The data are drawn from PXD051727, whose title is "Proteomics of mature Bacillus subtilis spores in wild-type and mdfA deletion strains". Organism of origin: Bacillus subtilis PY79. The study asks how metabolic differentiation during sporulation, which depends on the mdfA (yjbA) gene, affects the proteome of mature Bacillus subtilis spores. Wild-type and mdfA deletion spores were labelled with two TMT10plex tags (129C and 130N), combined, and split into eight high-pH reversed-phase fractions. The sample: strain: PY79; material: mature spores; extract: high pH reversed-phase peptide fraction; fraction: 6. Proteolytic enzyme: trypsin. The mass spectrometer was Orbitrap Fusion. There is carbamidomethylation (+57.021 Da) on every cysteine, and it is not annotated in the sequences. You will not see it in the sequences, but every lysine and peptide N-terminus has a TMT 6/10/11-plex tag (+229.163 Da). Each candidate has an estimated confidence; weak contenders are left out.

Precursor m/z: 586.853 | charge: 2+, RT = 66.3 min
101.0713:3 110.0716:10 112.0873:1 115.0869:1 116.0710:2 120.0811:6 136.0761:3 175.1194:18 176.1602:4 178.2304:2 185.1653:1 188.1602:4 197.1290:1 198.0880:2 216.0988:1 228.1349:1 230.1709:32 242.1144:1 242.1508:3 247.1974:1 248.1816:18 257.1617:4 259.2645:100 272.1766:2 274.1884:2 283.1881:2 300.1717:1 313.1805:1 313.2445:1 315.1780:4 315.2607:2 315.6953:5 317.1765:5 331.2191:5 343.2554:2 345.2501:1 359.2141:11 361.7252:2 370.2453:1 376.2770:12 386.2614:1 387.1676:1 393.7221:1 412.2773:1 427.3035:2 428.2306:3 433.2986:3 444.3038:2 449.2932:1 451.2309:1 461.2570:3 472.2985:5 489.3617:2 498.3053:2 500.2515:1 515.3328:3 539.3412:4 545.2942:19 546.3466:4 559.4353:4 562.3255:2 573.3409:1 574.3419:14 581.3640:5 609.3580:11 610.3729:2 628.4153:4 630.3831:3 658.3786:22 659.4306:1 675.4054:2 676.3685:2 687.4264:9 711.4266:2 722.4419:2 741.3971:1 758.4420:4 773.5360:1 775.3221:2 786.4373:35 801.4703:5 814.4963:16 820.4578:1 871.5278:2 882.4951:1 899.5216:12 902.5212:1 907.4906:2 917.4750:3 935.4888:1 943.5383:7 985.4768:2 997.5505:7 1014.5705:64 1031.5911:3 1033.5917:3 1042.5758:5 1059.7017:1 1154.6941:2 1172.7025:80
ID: EWIQIVR
Reliability: almost certain, 99%
Mods: only the fixed ones
Formula: C52[13C]4H90N13[15N]O13
Intensity explained: 42%
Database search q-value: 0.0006
Taxon: Bacillus subtilis
Observed mass: 1171.691 Da
Annotation: 175.12: y1; 274.19: y2; 515.33: y4; 628.42: y5; 814.50: y6; 359.21: b1; 545.29: b2; 658.38: b3; 786.44: b4; 899.52: b5; 257.16: y2-NH3; 370.25: y3-NH3; 498.31: y4-NH3; 882.50: b5-NH3; 331.22: a1; 630.38: a3; 758.44: a4; 871.53: a5; 1172.70: p; 428.23: int WIQ; 101.07: immonium Q; 112.09: immonium R-NH3; 230.17: tag ion